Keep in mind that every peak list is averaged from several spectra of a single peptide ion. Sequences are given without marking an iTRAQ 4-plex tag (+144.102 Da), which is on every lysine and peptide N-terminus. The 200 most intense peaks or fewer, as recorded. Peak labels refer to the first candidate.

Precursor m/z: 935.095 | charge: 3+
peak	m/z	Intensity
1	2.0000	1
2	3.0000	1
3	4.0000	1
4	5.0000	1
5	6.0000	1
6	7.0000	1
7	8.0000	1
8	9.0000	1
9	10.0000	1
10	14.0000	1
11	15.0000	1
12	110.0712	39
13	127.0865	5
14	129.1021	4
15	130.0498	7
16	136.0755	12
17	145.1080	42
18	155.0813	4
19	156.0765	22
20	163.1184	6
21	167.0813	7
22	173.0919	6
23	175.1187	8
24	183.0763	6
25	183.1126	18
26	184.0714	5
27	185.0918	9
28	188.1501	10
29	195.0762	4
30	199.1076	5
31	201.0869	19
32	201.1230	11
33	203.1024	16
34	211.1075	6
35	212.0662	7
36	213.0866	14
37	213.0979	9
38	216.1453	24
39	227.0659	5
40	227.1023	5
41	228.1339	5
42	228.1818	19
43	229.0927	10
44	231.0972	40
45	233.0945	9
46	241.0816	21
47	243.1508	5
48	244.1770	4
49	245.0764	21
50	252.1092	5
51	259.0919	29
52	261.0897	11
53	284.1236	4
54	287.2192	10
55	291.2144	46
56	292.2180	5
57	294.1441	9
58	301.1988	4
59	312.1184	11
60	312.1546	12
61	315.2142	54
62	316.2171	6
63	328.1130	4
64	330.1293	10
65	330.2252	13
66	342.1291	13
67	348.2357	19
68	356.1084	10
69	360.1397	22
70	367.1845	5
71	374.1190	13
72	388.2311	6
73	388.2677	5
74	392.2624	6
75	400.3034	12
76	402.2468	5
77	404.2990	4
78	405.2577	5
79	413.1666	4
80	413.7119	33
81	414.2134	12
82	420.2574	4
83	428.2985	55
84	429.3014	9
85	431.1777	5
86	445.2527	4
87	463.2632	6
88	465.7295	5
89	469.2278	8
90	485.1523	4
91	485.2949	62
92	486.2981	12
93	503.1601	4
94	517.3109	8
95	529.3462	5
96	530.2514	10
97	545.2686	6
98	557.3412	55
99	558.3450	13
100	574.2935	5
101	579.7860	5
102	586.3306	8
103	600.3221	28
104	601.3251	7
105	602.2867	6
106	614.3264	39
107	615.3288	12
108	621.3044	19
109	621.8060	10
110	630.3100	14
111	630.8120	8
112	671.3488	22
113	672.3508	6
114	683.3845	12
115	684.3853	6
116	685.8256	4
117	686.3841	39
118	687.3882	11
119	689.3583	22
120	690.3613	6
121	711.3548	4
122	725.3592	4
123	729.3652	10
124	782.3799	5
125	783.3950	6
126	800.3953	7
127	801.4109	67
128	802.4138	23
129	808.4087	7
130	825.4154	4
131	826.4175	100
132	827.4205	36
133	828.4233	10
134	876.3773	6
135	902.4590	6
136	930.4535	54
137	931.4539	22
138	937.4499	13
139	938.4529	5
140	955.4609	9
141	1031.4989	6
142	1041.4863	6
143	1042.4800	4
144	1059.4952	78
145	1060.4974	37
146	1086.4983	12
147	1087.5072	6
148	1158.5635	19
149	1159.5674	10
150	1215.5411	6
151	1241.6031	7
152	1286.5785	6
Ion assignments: 110.0712 is Imm-H | 145.1080 is tag ion | 156.0765 is y1 | 173.0919 is int(EA-CO) | 183.0763 is int(EA-H2O) | 183.1126 is int(VT-H2O) | 188.1501 is a1 | 199.1076 is int(EP-CO) | 201.0869 is int(EA) | 201.1230 is int(VT) | 203.1024 is int(TE-CO) | 213.0866 is int(TE-H2O) | 213.0979 is y2 | 216.1453 is b1 | 227.0659 is int(ED-H2O) | 227.1023 is int(EP) | 231.0972 is int(TE) | 233.0945 is int(EM-CO) | 241.0816 is int(EE-H2O) | 243.1508 is y3^2 | 245.0764 is int(ED) | 259.0919 is int(EE) | 261.0897 is int(EM) | 287.2192 is a2 | 312.1184 is int(EEA-H2O) | 315.2142 is b2 | 316.2171 is b2 isotope | 330.1293 is int(EEA) | 330.2252 is int(KG) | 342.1291 is int(PED) | 356.1084 is int(EED-H2O) | 360.1397 is int(TEE) | 374.1190 is int(EED) | 388.2311 is int(DK) | 400.3034 is a3 | 413.7119 is y6^2 | 414.2134 is y6^2 isotope | 428.2985 is b3 | 429.3014 is b3 isotope | 431.1777 is int(TEEA) | 445.2527 is int(DKG) | 469.2278 is y7-H2O^2 | 485.2949 is y3 | 486.2981 is y3 isotope | 503.1601 is int(EEDE) | 529.3462 is a4 | 557.3412 is b4 | 558.3450 is b4 isotope | 574.2935 is int(EDKG) | 600.3221 is y4 | 601.3251 is y4 isotope | 614.3264 is int(PEDK) | 615.3288 is int(PEDK) isotope | 671.3488 is int(PEDKG) | 672.3508 is int(PEDKG) isotope | 686.3841 is b5 | 687.3882 is b5 isotope | 711.3548 is y5-H2O | 729.3652 is y5 | 783.3950 is b6-H2O | 801.4109 is b6 | 802.4138 is b6 isotope | 808.4087 is y6-H2O | 826.4175 is y6 | 827.4205 is y6 isotope | 828.4233 is y6 2nd isotope | 902.4590 is a7 | 930.4535 is b7 | 931.4539 is b7 isotope | 955.4609 is y7 | 1031.4989 is a8 | 1041.4863 is b8-H2O | 1042.4800 is b8-H2O isotope | 1059.4952 is b8 | 1060.4974 is b8 isotope | 1086.4983 is y8 | 1087.5072 is y8 isotope | 1158.5635 is b9 | 1159.5674 is b9 isotope | 1215.5411 is y9 | 1241.6031 is b10-H2O | 1286.5785 is y10
Putative peptide: AVLEEDEEVTEEAEMEPEDKGH, 99%
Mods: only the fixed ones; Elemental formula: C111[13C]6H183N27[15N]2O48S; Matched intensity: 77%; Cleavages seen: 19 of 21

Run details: Taxon: Plasmodium falciparum. These are HCD spectra.